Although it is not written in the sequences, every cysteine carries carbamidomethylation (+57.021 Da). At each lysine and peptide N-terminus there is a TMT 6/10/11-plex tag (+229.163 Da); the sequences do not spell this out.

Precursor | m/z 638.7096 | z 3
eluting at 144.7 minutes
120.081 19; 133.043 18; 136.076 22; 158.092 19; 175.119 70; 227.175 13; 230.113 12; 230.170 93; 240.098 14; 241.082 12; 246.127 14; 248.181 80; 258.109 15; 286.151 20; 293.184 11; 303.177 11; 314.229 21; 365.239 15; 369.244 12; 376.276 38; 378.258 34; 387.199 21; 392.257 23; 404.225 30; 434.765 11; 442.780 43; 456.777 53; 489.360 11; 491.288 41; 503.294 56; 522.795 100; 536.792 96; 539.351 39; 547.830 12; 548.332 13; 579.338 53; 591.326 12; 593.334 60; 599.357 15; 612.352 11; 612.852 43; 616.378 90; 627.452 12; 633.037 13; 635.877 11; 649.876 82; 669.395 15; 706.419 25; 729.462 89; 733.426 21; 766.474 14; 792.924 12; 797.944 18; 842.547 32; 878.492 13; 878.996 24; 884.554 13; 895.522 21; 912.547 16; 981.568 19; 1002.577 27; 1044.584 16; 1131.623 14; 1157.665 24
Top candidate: RLGVQECILLVTQR
Certainty: almost certain
Alternatives: none found
Modified residues: only the fixed ones; Calculated mass: 1913.1083 Da; Error: -0.7 ppm
Annotation:
133.043,immonium C(cam)
158.092,y1-NH3
175.119,y1
227.175,internal IL
230.113,internal TQ
230.170,intact tag
240.098,internal QE-H2O
258.109,internal QE
286.151,y2-NH3
303.177,y2
365.239,y6++
387.199,y3-NH3
392.257,b5++
404.225,y3
456.777,b6++
503.294,y4
536.792,b7++
539.351,b3-NH3
593.334,b8++
599.357,y5-NH3
616.378,y5
633.037,prec-NH3+++
649.876,b9++
706.419,b10++
729.462,y6
766.474,b5-NH3
842.547,y7
884.554,a6
895.522,b6-NH3
912.547,b6
1002.577,y8
1131.623,y9

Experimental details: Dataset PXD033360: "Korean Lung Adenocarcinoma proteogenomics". Sample origin: Homo sapiens. Recorded for this sample: material: lung tissue; clinical group: never-smoker lung adenocarcinoma without EGFR or ALK alteration; extract: tryptic peptides, high-pH reversed-phase fraction, global proteome; fraction: 10. Proteolysis was carried out with trypsin. Instrument: Q Exactive, HCD.